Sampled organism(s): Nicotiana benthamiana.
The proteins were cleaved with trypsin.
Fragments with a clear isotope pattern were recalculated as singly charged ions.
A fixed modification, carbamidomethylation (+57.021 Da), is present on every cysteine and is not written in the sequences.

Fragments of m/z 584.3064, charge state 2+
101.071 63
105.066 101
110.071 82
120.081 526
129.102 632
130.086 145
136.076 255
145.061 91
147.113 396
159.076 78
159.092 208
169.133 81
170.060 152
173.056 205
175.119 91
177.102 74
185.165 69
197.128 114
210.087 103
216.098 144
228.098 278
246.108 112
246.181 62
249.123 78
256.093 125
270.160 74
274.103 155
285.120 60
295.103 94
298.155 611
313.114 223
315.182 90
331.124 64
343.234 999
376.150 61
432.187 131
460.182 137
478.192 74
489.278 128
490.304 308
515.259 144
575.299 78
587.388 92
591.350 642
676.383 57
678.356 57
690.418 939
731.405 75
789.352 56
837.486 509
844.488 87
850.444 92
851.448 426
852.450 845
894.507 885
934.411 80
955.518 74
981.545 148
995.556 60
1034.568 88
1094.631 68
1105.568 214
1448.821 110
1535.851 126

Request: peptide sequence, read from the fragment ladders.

Precursor (2+) at m/z 584.3064: neutral mass 1166.598 Da.

The y series is read from the C-terminus and starts from water plus a proton (19.018):
y1 147.113: +128.095 = K
y2 246.181: +99.068 = V
y3 343.234: +97.053 = P
y4 490.304: +147.070 = F
y5 591.350: +101.046 = T
y6 690.418: +99.068 = V
y7 837.486: +147.068 = F
y8 894.507: +57.021 = G
y9 995.556: +101.049 = T
Final y -> MH+: 172.05 = perhaps D + G (order unknown)

b series | from N-terminus | start H+ (1.007):
b2 173.056: +172.049 = perhaps D + G (order unknown)
b3 274.103: +101.047 = T
b4 331.124: +57.021 = G
b5 478.192: +147.068 = F

From these steps alone: [172.049]TGFVTFPVK.

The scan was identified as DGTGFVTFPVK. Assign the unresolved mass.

DG weighs 172.048, for the gap of 172.049.
Total: 1166.597 Da calculated, 1166.598 Da from the precursor.

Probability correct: 0.99
Matched peaks: 147.113 y1, 246.181 y2, 343.234 y3, 490.304 y4, 591.350 y5, 690.418 y6, 837.486 y7, 894.507 y8, 995.556 y9, 173.056 b2, 274.103 b3, 331.124 b4, 478.192 b5, 129.102 y1-H2O, 130.086 y1-NH3, 489.278 y9-H2O++, 1034.568 y10-H2O, 256.093 b3-H2O, 313.114 b4-H2O, 460.182 b5-H2O, 145.061 a2, 246.108 a3, 575.299 prec-H2O++, 159.076 int. GT, 169.133 int. PV-CO, 197.128 int. PV, 216.098 int. GTG, 249.123 int. TF, 120.081 Imm-F